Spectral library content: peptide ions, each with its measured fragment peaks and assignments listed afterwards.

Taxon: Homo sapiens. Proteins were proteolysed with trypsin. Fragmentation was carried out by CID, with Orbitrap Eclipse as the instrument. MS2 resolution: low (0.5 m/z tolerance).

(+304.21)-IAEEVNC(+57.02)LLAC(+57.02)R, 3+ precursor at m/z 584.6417
335.2	20	y2
374.4	7	?
406.2	61	y3
407.2	8	y3 isotope
423.8	20	b5²⁺
451.3	14	?
453.8	23	y7²⁺
455.3	6	?
480.8	7	b6²⁺
489.4	9	b2
503.4	8	y8²⁺
515.4	13	?
519.3	44	y4
520.3	8	y4 isotope
521.3	6	?
548.4	14	?
549.2	8	?
552.0	6	b7-H2O²⁺
556.3	7	?
560.9	56	b7²⁺
562.4	11	?
563.4	8	?
566.3	23	?
567.1	19	?
571.9	31	?
575.6	10	?
617.5	53	b8²⁺
618.5	6	b3
632.4	21	y5
633.4	7	y5 isotope
665.5	11	?
673.3	7	?
674.0	100	b9²⁺
709.5	52	b10²⁺
747.4	25	b4
748.4	7	b4 isotope
789.6	10	b11²⁺
792.4	14	y6
846.5	15	b5
906.5	18	y7
ID confidence: very high, 99%

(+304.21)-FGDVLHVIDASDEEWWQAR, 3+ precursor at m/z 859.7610
487.4	80	b6²⁺
536.9	67	b7²⁺
560.3	16	y4
593.5	28	b8²⁺
624.3	26	b3
651.0	71	b9²⁺
686.5	32	b10²⁺
702.2	13	?
721.1	16	b11-H2O²⁺
723.4	20	b4
732.3	18	?
733.4	16	?
746.4	16	y5
754.9	11	?
761.4	100	?
787.6	28	b12²⁺
788.5	12	?
789.5	14	?
816.4	16	?
832.5	42	?
836.5	54	b5
837.6	24	b5 isotope
842.3	70	?
843.4	30	?
916.7	35	b14²⁺
1004.5	15	y7
1009.7	22	b15²⁺
1102.7	22	b16²⁺
1119.5	17	y8
1122.6	18	?
1166.8	21	b17²⁺
1202.3	14	b18²⁺
1206.5	29	y9
1207.5	15	y9 isotope
1277.6	23	y10
1278.5	12	y10 isotope
1392.6	26	y11
1393.6	18	y11 isotope
1505.6	31	y12
1506.6	22	y12 isotope
ID confidence: very high, 99%

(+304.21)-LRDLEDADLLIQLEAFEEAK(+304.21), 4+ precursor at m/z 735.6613
388.3	8	?
451.3	98	y1
452.3	20	y1 isotope
522.4	59	y2
523.4	15	y2 isotope
524.6	8	?
550.8	9	?
567.6	8	?
605.2	16	?
616.9	12	b8²⁺
636.2	9	?
648.2	55	?
651.4	32	y3
652.4	10	y3 isotope
671.9	82	?
673.5	46	b9²⁺
679.5	53	?
692.4	9	?
717.2	9	?
718.1	36	?
720.9	39	?
763.8	37	?
780.5	19	y4
786.7	90	b11²⁺
787.5	17	?
807.0	62	?
830.8	100	?
847.4	12	?
850.7	43	b12²⁺
907.2	35	b13²⁺
908.2	14	?
918.4	8	?
960.4	10	?
971.7	40	b14²⁺
972.6	15	?
1007.3	88	b15²⁺
1008.1	17	?
1029.7	8	b6-NH3
1080.8	32	b16²⁺
1081.6	11	?
ID confidence: very high, 99%

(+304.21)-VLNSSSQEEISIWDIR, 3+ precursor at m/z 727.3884
288.2	11	y2
403.2	24	y3
451.3	67	?
452.3	11	?
474.9	11	?
517.4	8	b2
538.3	13	?
575.4	29	b8²⁺
589.3	55	y4
590.4	18	y4 isotope
614.3	12	?
617.0	41	?
631.2	16	?
640.0	66	b9²⁺
653.9	20	?
660.3	12	?
670.9	14	?
678.5	12	?
683.1	9	?
685.0	9	?
688.6	10	y11²⁺
696.6	75	b10²⁺
701.6	9	?
702.5	24	y5
703.4	11	y5 isotope
709.6	24	?
740.1	12	b11²⁺
787.6	100	b12-H2O²⁺
788.5	16	?
789.4	57	y6
790.5	21	y6 isotope
796.5	9	b12²⁺
822.0	17	?
833.9	10	?
865.6	14	?
889.7	40	b13²⁺
902.6	13	y7
948.6	14	?
1003.7	22	b15²⁺
1031.6	10	y8
ID confidence: very high, 99%